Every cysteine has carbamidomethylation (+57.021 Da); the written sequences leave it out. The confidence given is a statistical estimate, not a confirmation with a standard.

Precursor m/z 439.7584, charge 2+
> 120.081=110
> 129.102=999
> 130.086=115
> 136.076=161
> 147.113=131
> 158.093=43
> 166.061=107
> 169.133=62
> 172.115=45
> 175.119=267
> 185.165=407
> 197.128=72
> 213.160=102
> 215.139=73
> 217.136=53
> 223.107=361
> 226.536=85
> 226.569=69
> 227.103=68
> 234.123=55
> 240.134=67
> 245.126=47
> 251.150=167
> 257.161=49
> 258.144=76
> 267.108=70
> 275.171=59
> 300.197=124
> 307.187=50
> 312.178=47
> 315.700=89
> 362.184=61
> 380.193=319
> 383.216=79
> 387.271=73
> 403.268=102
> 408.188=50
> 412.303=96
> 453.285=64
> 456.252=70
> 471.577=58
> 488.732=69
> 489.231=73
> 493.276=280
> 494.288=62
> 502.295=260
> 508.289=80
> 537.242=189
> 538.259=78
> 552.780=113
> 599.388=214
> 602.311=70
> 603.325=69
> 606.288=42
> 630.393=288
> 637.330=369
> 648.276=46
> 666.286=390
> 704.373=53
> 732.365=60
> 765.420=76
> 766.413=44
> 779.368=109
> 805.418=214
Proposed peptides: {"IKEFVSR": "90%"}
Modifications: none
Elemental formula: C40H67N11O11
Precursor error: +0.1 ppm
Share of listed intensity explained: 13%
Cleavages seen: 4 of 6
Residues whose order the peaks leave open: F4-S6
Fragment assignments: {"120.081": "imm F", "158.093": "y1-NH3+", "175.119": "y1+", "245.126": "y2-NH3+", "383.216": "y6++", "508.289": "y4+", "637.330": "y5+", "765.420": "y6+"}
Looks chimeric with: IHELPEPVKQK, charge 3, m/z 439.92; its peaks: y1+ 147.113, b2+ 251.150, y2+ 275.171, b3+ 380.193, y3+ 403.268, b4+ 493.276, y5+ 599.388

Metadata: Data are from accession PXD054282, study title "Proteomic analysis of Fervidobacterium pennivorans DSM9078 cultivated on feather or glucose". Sample organism: Fervidobacterium pennivorans DSM 9078. Proteins were extracted by bead-beating, briefly run into SDS-PAGE as a single band, alkylated and digested with trypsin. Peptides were analysed on an Orbitrap Exploris 480 in data-dependent mode and quantified by spectral counting. Sample details: strain: DSM 9078; genome: CP003260. Digestion of the proteins employed trypsin. Which instrument? Orbitrap Exploris 480.